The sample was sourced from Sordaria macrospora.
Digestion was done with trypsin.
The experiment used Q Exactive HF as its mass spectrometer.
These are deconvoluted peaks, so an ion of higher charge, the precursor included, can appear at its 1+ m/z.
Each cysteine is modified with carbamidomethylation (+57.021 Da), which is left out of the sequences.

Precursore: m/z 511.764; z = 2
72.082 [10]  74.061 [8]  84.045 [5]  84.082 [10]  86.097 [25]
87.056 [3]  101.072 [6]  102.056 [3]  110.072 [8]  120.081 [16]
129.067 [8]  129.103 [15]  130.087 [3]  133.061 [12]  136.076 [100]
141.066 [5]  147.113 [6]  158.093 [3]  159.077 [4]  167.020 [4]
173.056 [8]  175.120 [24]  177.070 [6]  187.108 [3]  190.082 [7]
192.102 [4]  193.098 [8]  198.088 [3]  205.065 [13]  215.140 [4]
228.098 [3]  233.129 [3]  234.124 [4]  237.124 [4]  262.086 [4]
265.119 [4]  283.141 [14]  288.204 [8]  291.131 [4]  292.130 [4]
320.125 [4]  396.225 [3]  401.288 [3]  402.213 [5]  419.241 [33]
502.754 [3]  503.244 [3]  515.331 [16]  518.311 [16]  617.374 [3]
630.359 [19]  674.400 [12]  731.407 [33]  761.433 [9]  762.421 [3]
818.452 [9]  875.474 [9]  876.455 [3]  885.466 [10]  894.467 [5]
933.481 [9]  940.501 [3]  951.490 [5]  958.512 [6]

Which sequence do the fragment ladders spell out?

Given a precursor m/z of 511.764 and a charge of 2+, the neutral mass equals 1021.513 Da.

For the y series, read from the C-terminus and start from water plus a proton (19.018):
y1 175.120: +156.102 = R
y3 419.241: +244.121 = a gap that fits F + P, or L/I + M (order open)
y4 518.311: +99.070 = V
y5 617.374: +99.063 = V
y6 674.400: +57.026 = G
y7 761.433: +87.033 = S
y8 818.452: +57.019 = G
y9 875.474: +57.022 = G
Whole peptide (MH+) minus the last y ion: 147.05 = M(+15.99)

Beginning at a proton (1.007), read the b ions from the N-terminus:
b2 205.065: +204.058 = a gap that fits G + M(+15.99) (order open)
b3 262.086: +57.021 = G

The steps fix M(ox)GGSGVV[244.121 Da]R, where a mass stands for residues that they leave open.

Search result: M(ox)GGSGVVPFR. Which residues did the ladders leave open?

PF accounts for the 244.121 gap (calc. 244.121).
Total: 1021.502 Da calculated, 1021.513 Da from the precursor.

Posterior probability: 0.90
Assigned peaks: 72.082 immonium V, 120.081 immonium F, 141.066 b2-CH4SO, 158.093 y1-NH3, 175.120 y1, 177.070 a2, 198.088 b3-CH4SO, 205.065 b2, 262.086 b3, 402.213 y3-NH3, 419.241 y3, 502.754 p-H2O++, 503.244 p-NH3++, 518.311 y4, 617.374 y5, 674.400 y6, 761.433 y7, 818.452 y8, 875.474 y9